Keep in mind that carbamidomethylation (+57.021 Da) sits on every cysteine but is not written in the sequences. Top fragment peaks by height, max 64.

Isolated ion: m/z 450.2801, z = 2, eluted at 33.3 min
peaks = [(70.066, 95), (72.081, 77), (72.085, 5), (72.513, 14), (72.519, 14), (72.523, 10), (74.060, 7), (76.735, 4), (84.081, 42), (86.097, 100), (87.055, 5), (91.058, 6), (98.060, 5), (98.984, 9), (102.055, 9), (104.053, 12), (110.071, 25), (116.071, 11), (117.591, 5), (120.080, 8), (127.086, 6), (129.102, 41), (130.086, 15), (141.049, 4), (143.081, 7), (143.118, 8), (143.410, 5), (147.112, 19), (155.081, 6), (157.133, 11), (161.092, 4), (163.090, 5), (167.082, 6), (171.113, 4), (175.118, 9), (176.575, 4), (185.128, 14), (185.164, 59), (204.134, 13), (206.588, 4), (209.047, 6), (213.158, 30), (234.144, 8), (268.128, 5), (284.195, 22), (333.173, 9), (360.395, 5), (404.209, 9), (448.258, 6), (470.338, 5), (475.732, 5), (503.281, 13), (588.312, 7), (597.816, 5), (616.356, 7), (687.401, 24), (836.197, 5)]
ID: VLALVAEGK
Posterior probability: 99%
Competing matches: none
Modifications: none | Elemental formula: C41H74N10O12 | Error: -3.5 ppm | Bonds covered: 7 of 8 | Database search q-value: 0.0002 | Protein match: Transcriptional regulatory protein DevR (DosR) (devR, A0A0K2G6X7) | Residues: 166-174 | Organism: Nitrospira moscoviensis | Order not shown by the fragments: V1-L2
Annotation:
- immonium V, 72.08
- immonium K-NH3, 84.08
- immonium L/I, 86.10
- immonium E, 102.06
- y1-H2O, 129.10
- y1-NH3, 130.09
- int. VA-CO, 143.12
- y1, 147.11
- int. LA-CO, 157.13
- int. VA, 171.11
- int. LA, 185.13
- a2, 185.16
- y2, 204.13
- b2, 213.16
- b3, 284.20
- y3, 333.17
- y4, 404.21
- y5, 503.28
- y6, 616.36
- y7, 687.40

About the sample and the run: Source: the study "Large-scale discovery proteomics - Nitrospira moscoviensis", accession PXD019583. Source organism: Nitrospira moscoviensis. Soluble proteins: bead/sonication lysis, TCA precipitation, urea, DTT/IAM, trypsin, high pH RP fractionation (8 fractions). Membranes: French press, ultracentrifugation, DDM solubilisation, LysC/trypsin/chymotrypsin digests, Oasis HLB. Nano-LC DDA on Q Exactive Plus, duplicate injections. Experimental condition: run type: fraction series; strain: M-1; genome: NZ_CP011801.1; material: cells; medium: NOB mineral salts medium with nitrite; setting: membrane bioreactor, steady state; extract: soluble protein fraction, high pH reversed-phase fractionated; fraction: high pH fraction 5. The digestion used trypsin.